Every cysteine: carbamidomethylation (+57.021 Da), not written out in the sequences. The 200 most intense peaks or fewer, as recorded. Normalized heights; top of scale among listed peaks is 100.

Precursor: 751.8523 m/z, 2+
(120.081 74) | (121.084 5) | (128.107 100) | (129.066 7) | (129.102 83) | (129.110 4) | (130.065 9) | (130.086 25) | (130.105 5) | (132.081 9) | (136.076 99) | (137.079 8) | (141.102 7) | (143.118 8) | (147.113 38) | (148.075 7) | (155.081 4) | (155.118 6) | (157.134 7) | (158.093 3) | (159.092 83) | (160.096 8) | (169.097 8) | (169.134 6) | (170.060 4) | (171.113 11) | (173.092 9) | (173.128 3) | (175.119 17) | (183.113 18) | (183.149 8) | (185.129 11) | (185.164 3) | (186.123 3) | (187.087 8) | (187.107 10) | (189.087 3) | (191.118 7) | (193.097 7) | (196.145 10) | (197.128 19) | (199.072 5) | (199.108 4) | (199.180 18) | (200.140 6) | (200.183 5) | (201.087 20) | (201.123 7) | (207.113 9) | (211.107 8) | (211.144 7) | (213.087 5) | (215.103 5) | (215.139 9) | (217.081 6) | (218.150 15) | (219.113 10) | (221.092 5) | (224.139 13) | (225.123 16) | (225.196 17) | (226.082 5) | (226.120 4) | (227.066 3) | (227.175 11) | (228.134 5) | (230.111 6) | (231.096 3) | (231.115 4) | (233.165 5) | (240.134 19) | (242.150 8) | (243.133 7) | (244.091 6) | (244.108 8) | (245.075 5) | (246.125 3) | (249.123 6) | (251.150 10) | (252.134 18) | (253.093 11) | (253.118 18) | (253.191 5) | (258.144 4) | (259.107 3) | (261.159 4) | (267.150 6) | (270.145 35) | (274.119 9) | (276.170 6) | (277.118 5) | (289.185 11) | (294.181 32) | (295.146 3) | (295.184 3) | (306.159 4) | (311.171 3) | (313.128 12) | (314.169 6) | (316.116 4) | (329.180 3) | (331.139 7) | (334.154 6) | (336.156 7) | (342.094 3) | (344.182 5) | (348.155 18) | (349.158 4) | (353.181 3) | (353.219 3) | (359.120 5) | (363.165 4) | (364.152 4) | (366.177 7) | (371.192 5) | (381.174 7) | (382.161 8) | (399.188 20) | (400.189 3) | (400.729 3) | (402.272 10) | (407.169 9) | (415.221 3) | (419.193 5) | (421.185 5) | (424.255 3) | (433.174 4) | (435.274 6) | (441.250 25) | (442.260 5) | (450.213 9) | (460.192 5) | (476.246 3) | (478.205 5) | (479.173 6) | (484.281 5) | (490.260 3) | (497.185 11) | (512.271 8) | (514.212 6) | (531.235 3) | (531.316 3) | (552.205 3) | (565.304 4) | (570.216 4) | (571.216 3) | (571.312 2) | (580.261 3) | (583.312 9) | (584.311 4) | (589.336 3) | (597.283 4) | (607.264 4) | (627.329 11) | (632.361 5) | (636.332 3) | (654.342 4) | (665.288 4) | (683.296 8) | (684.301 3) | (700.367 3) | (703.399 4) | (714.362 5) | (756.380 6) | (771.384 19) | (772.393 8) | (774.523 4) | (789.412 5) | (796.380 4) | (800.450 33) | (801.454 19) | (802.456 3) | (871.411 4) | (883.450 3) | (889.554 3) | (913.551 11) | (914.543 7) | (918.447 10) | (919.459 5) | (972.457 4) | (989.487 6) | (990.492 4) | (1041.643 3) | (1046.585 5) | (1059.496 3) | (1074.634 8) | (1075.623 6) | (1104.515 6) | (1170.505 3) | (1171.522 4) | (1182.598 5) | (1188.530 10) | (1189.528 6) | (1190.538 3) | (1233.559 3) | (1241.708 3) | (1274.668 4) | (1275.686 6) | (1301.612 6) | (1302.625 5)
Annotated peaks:
m/z 147.11: y1
m/z 294.18: y2
m/z 441.25: y3
m/z 627.33: y4
m/z 714.36: y5
m/z 771.38: y6
m/z 918.45: y7
m/z 989.49: y8
m/z 1104.52: y9
m/z 1233.56: y10
m/z 270.15: b2
m/z 399.19: b3
m/z 514.21: b4
m/z 129.10: y1-H2O
m/z 130.09: y1-NH3
m/z 276.17: y2-H2O
m/z 972.46: y8-NH3
m/z 252.13: b2-H2O
m/z 253.12: b2-NH3
m/z 381.17: b3-H2O
m/z 382.16: b3-NH3
m/z 497.19: b4-NH3
m/z 128.11: a1
m/z 242.15: a2
m/z 371.19: a3
m/z 313.13: GSW-H2O internal
m/z 316.12: EDA internal
m/z 331.14: GSW internal
m/z 359.12: NED internal
m/z 363.17: AFGS internal
m/z 421.19: SWF internal
m/z 478.21: FGSW internal
m/z 120.08: F immonium
m/z 159.09: W immonium
m/z 121.08: F immonium 13C
m/z 129.11: a1 13C
m/z 160.10: W immonium 13C
m/z 295.18: y2 13C
m/z 400.19: b3 13C
m/z 772.39: y6 13C
m/z 919.46: y7 13C
m/z 990.49: y8 13C
Peptide: (ac)-INEDAFGSWFFK
How sure: 70%
Alternative assignments: something unlisted - 30%

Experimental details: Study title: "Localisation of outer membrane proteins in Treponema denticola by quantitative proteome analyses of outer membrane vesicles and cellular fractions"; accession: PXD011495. Derived from Treponema denticola ATCC 35405. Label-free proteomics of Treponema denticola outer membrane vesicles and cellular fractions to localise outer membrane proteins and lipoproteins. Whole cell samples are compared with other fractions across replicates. The protease used was trypsin. The measurements were made on Q Exactive.